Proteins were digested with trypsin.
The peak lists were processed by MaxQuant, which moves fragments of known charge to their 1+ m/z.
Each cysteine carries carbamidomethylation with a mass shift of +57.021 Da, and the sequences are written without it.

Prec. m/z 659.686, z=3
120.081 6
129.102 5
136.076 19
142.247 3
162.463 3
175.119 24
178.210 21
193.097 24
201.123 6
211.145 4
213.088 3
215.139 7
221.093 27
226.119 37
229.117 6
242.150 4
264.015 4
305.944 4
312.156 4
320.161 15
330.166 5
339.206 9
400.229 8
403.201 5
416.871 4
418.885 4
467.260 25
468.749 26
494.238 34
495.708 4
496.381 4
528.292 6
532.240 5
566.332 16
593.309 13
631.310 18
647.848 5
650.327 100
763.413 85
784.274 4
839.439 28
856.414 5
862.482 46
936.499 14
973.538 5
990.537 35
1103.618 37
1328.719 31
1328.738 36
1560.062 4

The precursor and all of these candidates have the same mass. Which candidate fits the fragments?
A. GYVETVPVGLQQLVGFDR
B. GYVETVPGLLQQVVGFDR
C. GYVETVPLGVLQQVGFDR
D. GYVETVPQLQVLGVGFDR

Best fit: D
How many b and y ions match? 6 for A, 6 for B, 6 for C and 11 for D.

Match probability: 0.99
Fragment annotation: imm. F (120.08) | imm. Y (136.08) | y1 (175.12) | a2 (193.10) | int. TV (201.12) | b2 (221.09) | int. PQ (226.12) | int. QL (242.15) | int. VET-H2O (312.16) | b3 (320.16) | int. VET (330.17) | int. PQL (339.21) | int. PQLQ (467.26) | y4 (494.24) | b5-H2O (532.24) | int. PQLQV (566.33) | y5 (593.31) | b6-H2O (631.31) | y6 (650.33) | y7 (763.41) | y8 (862.48) | y9 (990.54) | y10 (1103.62) | y12 (1328.74)